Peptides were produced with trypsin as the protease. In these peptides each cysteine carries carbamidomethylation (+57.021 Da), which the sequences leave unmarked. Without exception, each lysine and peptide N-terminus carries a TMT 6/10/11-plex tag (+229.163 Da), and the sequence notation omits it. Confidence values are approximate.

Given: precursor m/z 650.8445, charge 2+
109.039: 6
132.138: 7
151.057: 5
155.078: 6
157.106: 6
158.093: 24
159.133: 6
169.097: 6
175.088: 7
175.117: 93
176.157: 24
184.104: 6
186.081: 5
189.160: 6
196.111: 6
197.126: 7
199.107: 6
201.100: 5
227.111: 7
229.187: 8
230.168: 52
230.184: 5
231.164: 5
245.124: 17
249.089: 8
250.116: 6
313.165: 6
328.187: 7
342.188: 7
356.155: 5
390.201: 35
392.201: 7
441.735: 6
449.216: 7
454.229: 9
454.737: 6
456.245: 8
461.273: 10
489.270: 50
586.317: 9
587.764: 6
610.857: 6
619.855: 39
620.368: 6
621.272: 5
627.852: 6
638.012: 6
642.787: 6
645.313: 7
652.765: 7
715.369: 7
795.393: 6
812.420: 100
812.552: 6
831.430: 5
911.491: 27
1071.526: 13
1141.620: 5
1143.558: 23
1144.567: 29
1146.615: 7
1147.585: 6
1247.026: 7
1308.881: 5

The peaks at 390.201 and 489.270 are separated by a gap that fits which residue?
The separation is 99.069, consistent with valine (V) at residue mass 99.068.

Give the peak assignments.
y1-NH3 (158.093); y1 (175.117); int(VP) (197.126); cleaved tag (230.168); y2-NH3 (245.124); b1 (390.201); int(PEVQ) (454.229); y8 2+ (456.245); a2 (461.273); b2 (489.270); b3 (586.317); y6 (715.369); y7-NH3 (795.393); b5 (812.420); b6 (911.491)

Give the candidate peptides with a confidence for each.
CVPPEVQSR
Assignment confidence: secure, 98%
Next best: n/a